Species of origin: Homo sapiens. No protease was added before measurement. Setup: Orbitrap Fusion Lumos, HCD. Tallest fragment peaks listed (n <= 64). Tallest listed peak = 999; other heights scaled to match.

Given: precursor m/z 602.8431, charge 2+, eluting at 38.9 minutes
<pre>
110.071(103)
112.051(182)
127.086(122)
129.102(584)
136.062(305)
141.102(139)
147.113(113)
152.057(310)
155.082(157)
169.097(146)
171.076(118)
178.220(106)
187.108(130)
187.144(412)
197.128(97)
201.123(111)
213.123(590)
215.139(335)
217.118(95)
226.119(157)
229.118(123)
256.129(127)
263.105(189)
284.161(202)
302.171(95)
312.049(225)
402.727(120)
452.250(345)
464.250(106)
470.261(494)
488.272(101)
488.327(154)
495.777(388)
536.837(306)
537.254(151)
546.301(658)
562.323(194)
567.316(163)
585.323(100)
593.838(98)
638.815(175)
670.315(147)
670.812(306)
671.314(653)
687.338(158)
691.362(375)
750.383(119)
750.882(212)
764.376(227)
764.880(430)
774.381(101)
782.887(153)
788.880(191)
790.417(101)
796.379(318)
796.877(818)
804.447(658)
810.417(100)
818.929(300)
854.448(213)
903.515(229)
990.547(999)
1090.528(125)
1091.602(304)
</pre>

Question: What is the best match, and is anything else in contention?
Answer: ITSVLEKEASK
Probability correct: 0.99
Other contenders: none in contention

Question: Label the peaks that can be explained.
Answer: {"y1+": 147.113, "y5+": 562.323, "y6+": 691.362, "y7+": 804.447, "y7++": 402.727, "y8+": 903.515, "y9+": 990.547, "y9++": 495.777, "y10+": 1091.602, "y10++": 546.301, "b2+": 215.139, "b3+": 302.171, "y1-H2O+": 129.102, "y2-NH3+": 217.118, "b2-H2O+": 197.128, "b3-H2O+": 284.161, "a2+": 187.144, "precursor-H2O++": 593.838}